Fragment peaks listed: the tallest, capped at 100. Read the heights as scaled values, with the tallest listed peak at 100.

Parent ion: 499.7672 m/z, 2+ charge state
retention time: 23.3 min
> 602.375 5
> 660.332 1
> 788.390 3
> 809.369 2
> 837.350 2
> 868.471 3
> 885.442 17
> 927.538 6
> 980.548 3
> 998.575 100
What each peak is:
885.442  y8
788.390  y7
660.332  y6
Hits:
  IPQERPTSA (prob. 90%)
Modifications: none
Intensity explained: 14%
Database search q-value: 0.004
From protein: Serine/threonine-protein kinase TAO3 (TAOK3, Q9H2K8)
Protein positions: 261-269
Organism: Homo sapiens
Measured neutral mass: 997.520 Da
Order not fixed by the main ion series: E4-A9

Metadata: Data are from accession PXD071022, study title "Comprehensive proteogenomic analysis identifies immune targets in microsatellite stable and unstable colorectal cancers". The sample material stems from Homo sapiens. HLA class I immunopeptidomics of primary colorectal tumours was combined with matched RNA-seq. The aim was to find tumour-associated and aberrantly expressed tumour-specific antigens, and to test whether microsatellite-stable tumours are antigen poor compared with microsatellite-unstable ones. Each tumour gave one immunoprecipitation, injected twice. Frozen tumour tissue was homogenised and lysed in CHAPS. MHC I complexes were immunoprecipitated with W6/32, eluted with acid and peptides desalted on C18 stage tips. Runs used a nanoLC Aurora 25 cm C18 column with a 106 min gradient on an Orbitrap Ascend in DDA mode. Recorded for this sample: material: primary tumor tissue (colon); clinical group: colorectal adenocarcinoma; extract: HLA class I peptides (W6/32 immunoprecipitation). The peptides under study were measured in the absence of a protease digestion step. Acquisition was done on Orbitrap Ascend.